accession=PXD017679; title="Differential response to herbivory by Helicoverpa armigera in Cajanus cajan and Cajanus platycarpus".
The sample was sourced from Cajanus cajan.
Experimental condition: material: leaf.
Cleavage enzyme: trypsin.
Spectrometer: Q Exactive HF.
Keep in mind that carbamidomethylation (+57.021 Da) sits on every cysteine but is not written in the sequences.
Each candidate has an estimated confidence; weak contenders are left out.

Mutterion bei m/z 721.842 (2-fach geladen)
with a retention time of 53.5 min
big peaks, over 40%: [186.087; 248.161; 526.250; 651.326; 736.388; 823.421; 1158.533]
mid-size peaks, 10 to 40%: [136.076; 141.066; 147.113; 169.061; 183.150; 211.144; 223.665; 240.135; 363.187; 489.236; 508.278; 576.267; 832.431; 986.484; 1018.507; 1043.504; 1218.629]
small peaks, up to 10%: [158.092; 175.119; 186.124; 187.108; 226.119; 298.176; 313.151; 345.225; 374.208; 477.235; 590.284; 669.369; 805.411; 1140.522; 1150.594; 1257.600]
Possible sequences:
1) ANVDGYSPIYDTK [0.99]
PTMs: none | Formula: C64H95N15O23 | Calculated monoisotopic mass: 1441.6725 Da | Protein: Photosystem II 10 kDa polypeptide, chloroplastic (KK1_014449, A0A151SW65)
Peak labels: {"136.076": "immonium Y", "147.113": "y(1)", "158.092": "a(2)", "169.061": "b(2)-NH3", "183.150": "int(PI-CO)", "186.087": "b(2)", "211.144": "int(PI)", "248.161": "y(2)", "298.176": "int(SPI)", "363.187": "y(3)", "374.208": "int(PIY)", "489.236": "int(PIYD)", "526.250": "y(4)", "590.284": "int(PIYDT)", "736.388": "y(6)", "805.411": "y(7)-H2O", "823.421": "y(7)", "986.484": "y(8)", "1043.504": "y(9)", "1140.522": "y(10)-H2O", "1158.533": "y(10)", "1257.600": "y(11)"}